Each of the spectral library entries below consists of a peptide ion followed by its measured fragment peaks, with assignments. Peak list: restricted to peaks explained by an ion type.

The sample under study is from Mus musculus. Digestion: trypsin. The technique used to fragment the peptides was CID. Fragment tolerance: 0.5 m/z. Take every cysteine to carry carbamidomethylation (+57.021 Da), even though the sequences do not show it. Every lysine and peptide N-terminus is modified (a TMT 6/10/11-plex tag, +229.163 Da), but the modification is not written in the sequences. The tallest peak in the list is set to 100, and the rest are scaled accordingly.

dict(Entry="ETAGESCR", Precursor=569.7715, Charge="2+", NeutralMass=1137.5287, mass_to_charge=np.array([318.14,331.23,359.24,405.11,422.21,460.23,531.22,560.91,588.30,608.14,679.24,717.23,718.24,780.23,781.30,786.20,804.41,964.30]), abundance=np.array([11,12,30,10,79,16,21,93,14,12,15,100,16,44,7,8,30,27]), annotation=["y2-NH3+","a1+","b1+","y3-NH3+","y3+","b2+","b3+","precursor-H2O++","b4+","y5+","y6+","b5+","b5+ iso1","y7+","y7+ iso1","b6-H2O+","b6+","b7+"])
Estimated confidence: high

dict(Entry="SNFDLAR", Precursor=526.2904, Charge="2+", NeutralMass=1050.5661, mass_to_charge=np.array([158.00,175.04,317.19,342.16,359.16,360.07,431.04,517.26,578.04,621.18,693.15,694.23,806.18,877.29]), abundance=np.array([2,11,2,3,74,6,4,24,3,2,100,10,13,17]), annotation=["y1-NH3+","y1+","b1+","y3-NH3+","y3+","y3+ iso1","b2+","precursor-H2O++","b3+","y5+","b4+","b4+ iso1","b5+","b6+"])
Estimated confidence: high

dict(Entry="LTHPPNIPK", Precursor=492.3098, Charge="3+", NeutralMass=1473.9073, mass_to_charge=np.array([376.21,445.24,447.76,473.21,486.30,501.85,563.20,581.17,582.15]), abundance=np.array([4,7,100,22,10,19,4,41,8]), annotation=["y1+","b6++","y6++","y2+","precursor-H2O+++","b7++","b3-H2O+","b3+","b3+ iso1"])
Estimated confidence: high